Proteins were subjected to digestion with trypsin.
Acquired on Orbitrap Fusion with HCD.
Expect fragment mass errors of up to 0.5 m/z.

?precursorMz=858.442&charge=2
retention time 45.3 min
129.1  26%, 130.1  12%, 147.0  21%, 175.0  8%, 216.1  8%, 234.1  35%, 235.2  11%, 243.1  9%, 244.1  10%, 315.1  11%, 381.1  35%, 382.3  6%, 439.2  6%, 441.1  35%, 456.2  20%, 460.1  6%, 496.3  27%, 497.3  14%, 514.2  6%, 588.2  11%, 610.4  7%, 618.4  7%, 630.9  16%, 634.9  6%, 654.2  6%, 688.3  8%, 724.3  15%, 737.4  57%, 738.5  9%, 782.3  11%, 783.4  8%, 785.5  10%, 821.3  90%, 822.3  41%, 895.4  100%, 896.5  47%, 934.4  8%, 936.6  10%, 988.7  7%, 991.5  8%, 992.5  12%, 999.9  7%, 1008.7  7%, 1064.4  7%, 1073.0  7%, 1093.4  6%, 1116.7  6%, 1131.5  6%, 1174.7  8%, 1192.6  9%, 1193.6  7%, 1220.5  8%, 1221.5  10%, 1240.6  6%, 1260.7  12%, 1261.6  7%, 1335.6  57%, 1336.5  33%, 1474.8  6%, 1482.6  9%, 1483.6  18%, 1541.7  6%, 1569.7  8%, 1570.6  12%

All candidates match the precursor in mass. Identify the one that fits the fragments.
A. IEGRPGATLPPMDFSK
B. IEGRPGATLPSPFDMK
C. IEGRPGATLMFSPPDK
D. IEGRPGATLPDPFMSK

A
The matched b and y ions number 21 for A, 15 for B, 14 for C and 17 for D.

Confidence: 0.99
Peak annotations: 147.0 [y1], 234.1 [y2], 381.1 [y3], 496.3 [y4], 724.3 [y6], 821.3 [y7], 934.4 [y8], 1260.7 [y12], 630.9 [y12^2], 737.4 [y14^2], 243.1 [b2], 456.2 [b4], 610.4 [b6], 782.3 [b8], 895.4 [b9], 992.5 [b10], 1220.5 [b12], 1335.6 [b13], 1482.6 [b14], 1569.7 [b15], 785.5 [b15^2], 129.1 [y1-H2O], 216.1 [y2-H2O], 439.2 [b4-NH3], 1192.6 [a12], 1541.7 [a15], 382.3 [y3 M+1], 822.3 [y7 M+1], 896.5 [b9 M+1], 1261.6 [y12 M+1], 1336.5 [b13 M+1]